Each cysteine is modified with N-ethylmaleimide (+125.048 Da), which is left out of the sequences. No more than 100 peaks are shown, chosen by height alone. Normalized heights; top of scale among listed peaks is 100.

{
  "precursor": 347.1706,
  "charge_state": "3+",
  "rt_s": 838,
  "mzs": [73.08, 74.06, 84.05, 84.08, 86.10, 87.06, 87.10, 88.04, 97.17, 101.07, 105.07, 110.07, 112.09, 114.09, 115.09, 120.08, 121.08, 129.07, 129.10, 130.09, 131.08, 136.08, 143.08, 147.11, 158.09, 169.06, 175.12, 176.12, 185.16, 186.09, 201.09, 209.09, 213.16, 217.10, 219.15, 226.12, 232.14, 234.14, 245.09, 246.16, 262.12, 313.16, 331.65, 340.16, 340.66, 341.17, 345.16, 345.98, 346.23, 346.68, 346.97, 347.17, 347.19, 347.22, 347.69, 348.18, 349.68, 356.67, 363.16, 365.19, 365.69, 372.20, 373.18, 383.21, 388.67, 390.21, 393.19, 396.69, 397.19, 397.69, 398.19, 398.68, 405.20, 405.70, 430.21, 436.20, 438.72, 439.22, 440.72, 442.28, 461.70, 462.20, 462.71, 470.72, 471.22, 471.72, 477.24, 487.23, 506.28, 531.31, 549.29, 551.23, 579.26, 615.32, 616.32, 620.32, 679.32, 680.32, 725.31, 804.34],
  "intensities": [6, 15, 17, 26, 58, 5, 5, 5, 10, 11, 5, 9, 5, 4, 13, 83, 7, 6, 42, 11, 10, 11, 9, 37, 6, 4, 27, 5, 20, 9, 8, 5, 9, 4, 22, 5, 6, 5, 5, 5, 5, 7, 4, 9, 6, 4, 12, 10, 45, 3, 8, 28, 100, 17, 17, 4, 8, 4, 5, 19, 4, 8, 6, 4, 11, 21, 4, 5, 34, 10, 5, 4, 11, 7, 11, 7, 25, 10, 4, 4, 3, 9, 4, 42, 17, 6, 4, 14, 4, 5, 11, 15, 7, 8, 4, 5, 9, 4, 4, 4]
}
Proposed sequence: VFNKDNM[Oxidation]R
Match confidence: secure, 99%
Modifications: oxidation on M7; Bonds covered: 6 of 7; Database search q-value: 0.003; From protein: Presequence protease, mitochondrial (CG3107, Q9V9E3); Location: 796-803; Stretches of unproven order: N6-M7
Interpreted peaks:
* 175.12 = y1
* 436.20 = y3
* 551.23 = y4
* 679.32 = y5
* 340.16 = y5^2
* 397.19 = y6^2
* 470.72 = y7^2
* 158.09 = y1-NH3
* 372.20 = y3-CH4SO
* 487.23 = y4-CH4SO
* 615.32 = y5-CH4SO
* 331.65 = y5-NH3^2
* 365.19 = y6-CH4SO^2
* 388.67 = y6-NH3^2
* 438.72 = y7-CH4SO^2
* 462.20 = y7-NH3^2
* 219.15 = a2
* 84.08 = imm(K-NH3)
* 87.06 = imm(N)
* 88.04 = imm(D)
* 112.09 = imm(R-NH3)
* 120.08 = imm(F)
* 121.08 = imm(F)+i
* 176.12 = y1+i
* 340.66 = y5^2+i
* 341.17 = y5^2+2i
* 365.69 = y6-CH4SO^2+i
* 397.69 = y6^2+i
* 398.19 = y6^2+2i
* 439.22 = y7-CH4SO^2+i
* 462.71 = y7-NH3^2+i
* 471.22 = y7^2+i
* 471.72 = y7^2+2i
* 616.32 = y5-CH4SO+i
* 680.32 = y5+i

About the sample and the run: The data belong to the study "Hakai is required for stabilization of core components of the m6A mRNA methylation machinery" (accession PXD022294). Origin (species): Drosophila melanogaster. Sample details: strain: S2R+; material: cells; genotype: control knockdown (lacZ dsRNA). Proteolytic enzyme: trypsin. Mass spectrometer: Q Exactive Plus. Fragmentation method: HCD.